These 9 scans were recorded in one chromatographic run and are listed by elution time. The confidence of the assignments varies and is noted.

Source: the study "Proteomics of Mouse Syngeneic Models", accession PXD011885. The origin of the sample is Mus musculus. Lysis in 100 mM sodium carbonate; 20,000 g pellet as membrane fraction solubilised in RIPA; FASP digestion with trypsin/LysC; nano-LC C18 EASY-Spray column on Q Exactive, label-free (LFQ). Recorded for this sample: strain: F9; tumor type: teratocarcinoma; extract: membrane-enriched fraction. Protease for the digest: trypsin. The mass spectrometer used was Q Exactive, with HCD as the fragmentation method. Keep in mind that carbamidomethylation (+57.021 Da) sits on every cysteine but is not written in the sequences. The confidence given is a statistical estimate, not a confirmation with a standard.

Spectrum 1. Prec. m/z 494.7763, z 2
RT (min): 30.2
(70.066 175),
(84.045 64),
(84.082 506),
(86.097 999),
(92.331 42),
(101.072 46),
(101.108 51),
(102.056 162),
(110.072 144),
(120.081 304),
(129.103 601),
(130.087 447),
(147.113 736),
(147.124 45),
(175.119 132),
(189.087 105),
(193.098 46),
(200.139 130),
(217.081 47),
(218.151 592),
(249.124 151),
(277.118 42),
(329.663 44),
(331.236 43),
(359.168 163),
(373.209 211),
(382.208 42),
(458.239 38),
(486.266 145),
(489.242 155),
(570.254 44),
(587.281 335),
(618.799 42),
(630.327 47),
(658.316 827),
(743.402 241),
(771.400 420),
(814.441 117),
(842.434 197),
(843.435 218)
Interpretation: RSDVEAIAK
Assignment confidence: 0.99
Precursor mass error: +3.2 ppm | Backbone bonds with an ion: 7 of 8
Fragment matches: 147.113 is y1, 218.151 is y2, 331.236 is y3, 373.209 is y7++, 359.168 is b3, 458.239 is b4, 587.281 is b5, 658.316 is b6, 329.663 is b6++, 771.400 is b7, 842.434 is b8, 129.103 is y1-H2O, 130.087 is y1-NH3, 200.139 is y2-H2O, 814.441 is y8-H2O, 570.254 is b5-NH3, 630.327 is a6, 743.402 is a7, 486.266 is precursor-NH3++, 84.045 is imm. E-H2O, 84.082 is imm. K-NH3, 86.097 is imm. L/I, 101.108 is imm. K, 102.056 is imm. E

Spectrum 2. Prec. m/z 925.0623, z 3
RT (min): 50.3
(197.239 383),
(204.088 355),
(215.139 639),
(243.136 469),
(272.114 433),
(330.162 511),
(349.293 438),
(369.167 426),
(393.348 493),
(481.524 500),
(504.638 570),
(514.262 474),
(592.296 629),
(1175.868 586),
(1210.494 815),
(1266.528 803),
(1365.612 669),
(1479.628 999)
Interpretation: LESEMETDCKAPTAGSGQECSTQEK
Assignment confidence: 0.60
Runners-up: other 0.40
Fragment matches: 592.296 is y5, 1210.494 is y11, 1479.628 is y14, 243.136 is b2, 330.162 is b3, 215.139 is a2

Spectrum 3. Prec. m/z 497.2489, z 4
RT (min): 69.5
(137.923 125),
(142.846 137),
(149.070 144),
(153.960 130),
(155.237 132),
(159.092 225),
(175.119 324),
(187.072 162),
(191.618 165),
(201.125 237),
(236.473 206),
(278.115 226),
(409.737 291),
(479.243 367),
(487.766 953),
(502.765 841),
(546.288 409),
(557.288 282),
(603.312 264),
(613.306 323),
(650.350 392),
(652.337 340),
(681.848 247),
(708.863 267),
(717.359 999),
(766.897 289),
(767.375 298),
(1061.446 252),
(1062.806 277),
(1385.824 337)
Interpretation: MANHVLDNSGEWSLTRR
Assignment confidence: 0.99
Precursor mass error: +6.4 ppm | Backbone bonds with an ion: 8 of 16
Fragment matches: 175.119 is y1, 409.737 is y6++, 502.765 is y8++, 546.288 is y9++, 603.312 is y10++, 717.359 is y12++, 766.897 is y13++, 557.288 is y14+++, 187.072 is int GE, 201.125 is int SL, 159.092 is imm. W

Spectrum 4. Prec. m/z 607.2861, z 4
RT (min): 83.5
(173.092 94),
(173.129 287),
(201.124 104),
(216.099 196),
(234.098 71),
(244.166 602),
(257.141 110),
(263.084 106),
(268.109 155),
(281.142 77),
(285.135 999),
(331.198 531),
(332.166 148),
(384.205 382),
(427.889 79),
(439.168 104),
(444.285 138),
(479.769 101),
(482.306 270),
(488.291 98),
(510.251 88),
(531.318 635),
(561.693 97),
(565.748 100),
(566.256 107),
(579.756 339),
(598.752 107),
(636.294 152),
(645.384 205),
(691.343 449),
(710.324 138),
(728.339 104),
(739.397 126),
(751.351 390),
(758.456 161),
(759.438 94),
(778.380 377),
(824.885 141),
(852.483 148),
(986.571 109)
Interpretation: FHVGSYGDTGHLFTESCSISPK
Assignment confidence: 0.90
Precursor mass error: +5.9 ppm | Backbone bonds with an ion: 10 of 21
Fragment matches: 244.166 is y2, 331.198 is y3, 444.285 is y4, 531.318 is y5, 691.343 is y6, 778.380 is y7, 285.135 is b2, 384.205 is b3, 579.756 is b11++, 636.294 is b12++, 824.885 is b15++, 510.251 is b5-H2O, 751.351 is b14-H2O++, 257.141 is a2, 173.129 is int SI-CO, 201.124 is int SI

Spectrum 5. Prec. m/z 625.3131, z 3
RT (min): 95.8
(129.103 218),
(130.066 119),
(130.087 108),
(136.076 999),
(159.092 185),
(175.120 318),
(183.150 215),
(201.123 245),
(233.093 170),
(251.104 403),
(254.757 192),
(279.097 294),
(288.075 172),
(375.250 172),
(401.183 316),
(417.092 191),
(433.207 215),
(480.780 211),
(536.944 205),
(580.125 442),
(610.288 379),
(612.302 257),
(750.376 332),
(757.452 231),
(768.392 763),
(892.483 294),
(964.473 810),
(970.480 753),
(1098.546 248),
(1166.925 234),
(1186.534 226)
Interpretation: YDLSSPIQTTSTLYER
Assignment confidence: 0.90
Precursor mass error: +3.7 ppm | Backbone bonds with an ion: 5 of 15
Fragment matches: 175.120 is y1, 768.392 is y6, 970.480 is y8, 1098.546 is y9, 279.097 is b2, 750.376 is y6-H2O, 251.104 is a2, 201.123 is int LS, 136.076 is imm. Y

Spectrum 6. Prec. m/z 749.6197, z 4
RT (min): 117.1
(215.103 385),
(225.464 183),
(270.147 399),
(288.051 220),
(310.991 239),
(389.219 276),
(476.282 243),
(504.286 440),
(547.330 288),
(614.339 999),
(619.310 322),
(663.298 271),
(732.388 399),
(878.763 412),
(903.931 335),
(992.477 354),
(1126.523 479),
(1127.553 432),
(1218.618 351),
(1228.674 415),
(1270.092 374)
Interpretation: VDFPTAIGVVLERDDGSTMMEIDGDKGK
Assignment confidence: 0.90
Precursor mass error: +6.1 ppm | Backbone bonds with an ion: 7 of 27
Fragment matches: 504.286 is y5, 619.310 is y6, 732.388 is y7, 992.477 is y9, 1126.523 is y21++, 878.763 is y25+++, 215.103 is b2, 270.147 is int PTA

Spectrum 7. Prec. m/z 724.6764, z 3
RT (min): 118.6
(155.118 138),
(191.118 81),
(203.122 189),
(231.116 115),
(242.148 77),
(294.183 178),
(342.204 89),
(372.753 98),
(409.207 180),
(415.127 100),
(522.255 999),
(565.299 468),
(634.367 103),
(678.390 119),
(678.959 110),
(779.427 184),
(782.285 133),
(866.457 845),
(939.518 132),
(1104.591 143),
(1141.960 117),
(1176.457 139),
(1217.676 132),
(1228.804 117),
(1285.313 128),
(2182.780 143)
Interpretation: FADDTYTESYISTIGVDFK
Assignment confidence: 0.90
Precursor mass error: +5.9 ppm | Backbone bonds with an ion: 6 of 18
Fragment matches: 294.183 is y2, 409.207 is y3, 565.299 is y5, 678.390 is y6, 779.427 is y7, 866.457 is y8, 191.118 is a2

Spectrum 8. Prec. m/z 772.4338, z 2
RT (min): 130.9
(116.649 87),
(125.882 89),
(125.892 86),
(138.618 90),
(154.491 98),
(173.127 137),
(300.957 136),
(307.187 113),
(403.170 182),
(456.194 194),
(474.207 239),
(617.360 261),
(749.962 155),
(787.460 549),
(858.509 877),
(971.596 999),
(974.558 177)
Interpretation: EICAVLAAVTEVIR
Assignment confidence: 0.90
Precursor mass error: +5.9 ppm | Backbone bonds with an ion: 6 of 13
Fragment matches: 617.360 is y5, 787.460 is y7, 858.509 is y8, 971.596 is y9, 403.170 is b3, 474.207 is b4, 456.194 is b4-H2O

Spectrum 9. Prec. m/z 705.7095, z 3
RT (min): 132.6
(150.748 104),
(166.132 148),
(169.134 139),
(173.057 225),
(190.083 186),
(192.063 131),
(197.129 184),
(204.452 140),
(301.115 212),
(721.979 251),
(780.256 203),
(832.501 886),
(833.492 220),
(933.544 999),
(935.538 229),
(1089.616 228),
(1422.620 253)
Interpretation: DGQPVTAEDLGVTGALTVLMK
Assignment confidence: 0.90
Precursor mass error: +6.5 ppm | Backbone bonds with an ion: 5 of 20
Fragment matches: 832.501 is y8, 933.544 is y9, 1089.616 is y11, 173.057 is b2, 301.115 is b3, 169.134 is int PV-CO, 197.129 is int PV